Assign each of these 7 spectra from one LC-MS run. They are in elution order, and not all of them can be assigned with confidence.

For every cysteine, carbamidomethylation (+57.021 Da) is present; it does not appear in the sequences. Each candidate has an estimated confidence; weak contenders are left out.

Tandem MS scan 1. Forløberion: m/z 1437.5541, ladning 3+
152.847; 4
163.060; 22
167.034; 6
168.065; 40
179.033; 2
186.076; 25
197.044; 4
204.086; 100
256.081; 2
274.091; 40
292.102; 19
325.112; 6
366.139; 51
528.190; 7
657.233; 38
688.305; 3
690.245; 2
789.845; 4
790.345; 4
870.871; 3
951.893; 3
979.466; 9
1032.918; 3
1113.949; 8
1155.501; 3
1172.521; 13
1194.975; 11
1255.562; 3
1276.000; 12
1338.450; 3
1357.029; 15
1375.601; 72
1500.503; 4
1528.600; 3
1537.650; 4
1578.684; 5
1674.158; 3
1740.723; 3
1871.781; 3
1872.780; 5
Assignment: no confident match
Precursor neutral mass: 4309.640 Da

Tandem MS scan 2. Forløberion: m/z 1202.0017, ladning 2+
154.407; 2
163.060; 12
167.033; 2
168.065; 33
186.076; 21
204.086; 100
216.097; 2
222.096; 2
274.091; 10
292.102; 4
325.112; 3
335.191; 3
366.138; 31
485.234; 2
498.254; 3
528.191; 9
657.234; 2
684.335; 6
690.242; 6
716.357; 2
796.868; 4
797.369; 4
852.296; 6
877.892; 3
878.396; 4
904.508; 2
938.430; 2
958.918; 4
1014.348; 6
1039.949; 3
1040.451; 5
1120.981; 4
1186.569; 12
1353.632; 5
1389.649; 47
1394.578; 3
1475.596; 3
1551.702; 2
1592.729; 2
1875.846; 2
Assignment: NTTSVWYTSK carrying about 1216 Da of N-glycan of unsettled composition
Reliability: 90%
Precursor neutral mass: 2401.989 Da
Fragment ions:
168.065  oxonium HexNAc-2H2O
186.076  oxonium HexNAc-H2O
204.086  oxonium HexNAc
216.097  b2
335.191  y3
366.138  oxonium HexHexNAc
485.234  b5-18
498.254  y4
528.191  oxonium Hex2HexNAc
684.335  y5
796.868  Y2^2+
797.369  Y2^2+ 13C
877.892  Y3^2+
878.396  Y3^2+ 13C
958.918  Y4^2+
1039.949  Y5^2+
1040.451  Y5^2+ 13C
1186.569  Y0
1389.649  Y1
1592.729  Y2

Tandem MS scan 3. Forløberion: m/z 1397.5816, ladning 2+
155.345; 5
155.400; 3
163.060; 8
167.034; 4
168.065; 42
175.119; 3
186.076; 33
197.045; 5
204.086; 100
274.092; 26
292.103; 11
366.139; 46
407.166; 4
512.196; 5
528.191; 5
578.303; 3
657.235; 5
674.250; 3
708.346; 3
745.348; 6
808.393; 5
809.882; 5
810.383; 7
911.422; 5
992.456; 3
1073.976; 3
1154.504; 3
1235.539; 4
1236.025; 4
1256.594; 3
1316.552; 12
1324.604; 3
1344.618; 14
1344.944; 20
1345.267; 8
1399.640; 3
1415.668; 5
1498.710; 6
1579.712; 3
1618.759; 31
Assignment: WGHNITEFQQR, glycosylated (about 1378 Da of glycan, composition uncertain)
Reliability: 90%
Precursor neutral mass: 2793.149 Da
Fragment ions:
168.065  oxonium HexNAc-2H2O
175.119  y1
186.076  oxonium HexNAc-H2O
204.086  oxonium HexNAc
366.139  oxonium HexHexNAc
528.191  oxonium Hex2HexNAc
578.303  y4
708.346  Y0^2+
808.393  y6
809.882  Y1^2+
810.383  Y1^2+ 13C
911.422  Y2^2+
992.456  Y3^2+
1154.504  Y5^2+
1415.668  Y0
1618.759  Y1

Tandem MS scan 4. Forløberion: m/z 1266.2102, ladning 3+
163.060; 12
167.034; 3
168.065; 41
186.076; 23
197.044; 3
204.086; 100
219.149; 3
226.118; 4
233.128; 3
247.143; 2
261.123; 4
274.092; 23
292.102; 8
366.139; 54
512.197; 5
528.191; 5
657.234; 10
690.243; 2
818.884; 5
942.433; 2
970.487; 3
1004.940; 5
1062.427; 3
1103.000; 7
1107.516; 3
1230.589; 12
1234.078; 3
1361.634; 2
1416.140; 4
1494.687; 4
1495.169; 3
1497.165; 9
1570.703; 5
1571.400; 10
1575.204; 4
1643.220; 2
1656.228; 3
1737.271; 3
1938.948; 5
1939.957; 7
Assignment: unknown
Precursor neutral mass: 3795.609 Da

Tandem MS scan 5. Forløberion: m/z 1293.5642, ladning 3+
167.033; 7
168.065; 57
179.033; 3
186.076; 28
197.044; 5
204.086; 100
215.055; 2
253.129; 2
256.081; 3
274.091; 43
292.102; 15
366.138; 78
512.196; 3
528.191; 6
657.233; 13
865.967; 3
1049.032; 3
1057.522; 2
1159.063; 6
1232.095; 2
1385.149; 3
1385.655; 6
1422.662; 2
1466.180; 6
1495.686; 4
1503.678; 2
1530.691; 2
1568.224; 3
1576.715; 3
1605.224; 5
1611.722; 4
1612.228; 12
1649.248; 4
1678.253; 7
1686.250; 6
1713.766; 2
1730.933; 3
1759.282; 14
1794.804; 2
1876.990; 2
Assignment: unassigned
Precursor neutral mass: 3877.671 Da

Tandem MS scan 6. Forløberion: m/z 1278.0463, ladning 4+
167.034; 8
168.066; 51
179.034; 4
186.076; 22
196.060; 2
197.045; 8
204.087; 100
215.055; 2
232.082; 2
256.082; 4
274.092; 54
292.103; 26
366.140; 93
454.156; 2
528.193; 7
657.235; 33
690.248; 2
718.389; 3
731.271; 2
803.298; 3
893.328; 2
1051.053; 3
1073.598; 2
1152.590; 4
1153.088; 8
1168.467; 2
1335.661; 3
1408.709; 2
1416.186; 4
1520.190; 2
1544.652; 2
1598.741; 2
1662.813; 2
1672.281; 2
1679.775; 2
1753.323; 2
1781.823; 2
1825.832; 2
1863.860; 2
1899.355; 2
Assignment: no confident match
Precursor neutral mass: 5108.156 Da

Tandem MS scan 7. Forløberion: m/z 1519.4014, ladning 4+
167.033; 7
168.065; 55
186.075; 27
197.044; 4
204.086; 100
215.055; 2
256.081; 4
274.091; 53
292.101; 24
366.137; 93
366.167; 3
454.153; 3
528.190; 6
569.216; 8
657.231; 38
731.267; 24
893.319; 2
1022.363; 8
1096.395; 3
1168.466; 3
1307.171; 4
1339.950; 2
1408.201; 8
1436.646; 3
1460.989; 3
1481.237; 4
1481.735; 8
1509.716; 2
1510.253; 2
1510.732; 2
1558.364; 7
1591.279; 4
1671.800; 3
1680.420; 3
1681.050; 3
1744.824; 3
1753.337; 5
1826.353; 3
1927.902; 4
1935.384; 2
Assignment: unidentified
Precursor neutral mass: 6073.576 Da

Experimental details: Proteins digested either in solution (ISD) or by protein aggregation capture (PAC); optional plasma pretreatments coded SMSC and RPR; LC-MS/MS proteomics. For digestion, trypsin was used. Acquired with HCD fragmentation.